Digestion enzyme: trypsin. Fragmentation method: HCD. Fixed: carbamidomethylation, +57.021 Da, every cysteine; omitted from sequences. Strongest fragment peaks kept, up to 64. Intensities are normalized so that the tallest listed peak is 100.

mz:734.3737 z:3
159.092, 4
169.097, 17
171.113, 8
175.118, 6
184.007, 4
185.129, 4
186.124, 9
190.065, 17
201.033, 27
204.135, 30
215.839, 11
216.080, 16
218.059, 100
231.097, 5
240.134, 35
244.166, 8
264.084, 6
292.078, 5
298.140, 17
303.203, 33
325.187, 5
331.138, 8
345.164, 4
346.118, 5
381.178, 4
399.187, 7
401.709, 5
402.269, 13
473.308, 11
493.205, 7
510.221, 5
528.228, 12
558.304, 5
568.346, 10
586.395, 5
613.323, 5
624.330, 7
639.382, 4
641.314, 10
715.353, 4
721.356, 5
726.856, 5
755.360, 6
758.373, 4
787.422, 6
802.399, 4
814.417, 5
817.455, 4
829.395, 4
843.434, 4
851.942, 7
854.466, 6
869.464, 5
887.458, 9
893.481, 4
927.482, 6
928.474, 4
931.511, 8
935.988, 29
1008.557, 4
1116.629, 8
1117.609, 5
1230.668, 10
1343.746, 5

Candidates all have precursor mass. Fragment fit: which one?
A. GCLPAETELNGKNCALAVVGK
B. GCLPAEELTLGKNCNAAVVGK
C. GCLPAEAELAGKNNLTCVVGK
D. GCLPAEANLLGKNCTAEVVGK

GCLPAETELNGKNCALAVVGK, choice A. b and y ions matched in the spectrum: 16 for A, 12 for B, 9 for C and 9 for D.

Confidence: very strong
Fragment annotation:
mz,ion
169.097,PA internal
171.113,AV internal
185.129,AL internal
186.124,y2-H2O
190.065,a2
204.135,y2
218.059,b2
231.097,ET internal
298.140,PAE internal
303.203,y3
331.138,b3
346.118,NCA internal
399.187,PAET internal
402.269,y4
473.308,y5
528.228,PAETE internal
586.395,y6
624.330,y18^3
641.314,PAETEL internal
787.422,y15^2
817.455,y8
843.434,y16-NH3^2
851.942,y16^2
887.458,y17^2
927.482,y18-NH3^2
931.511,y9
935.988,y18^2
1116.629,y11
1230.668,y12
1343.746,y13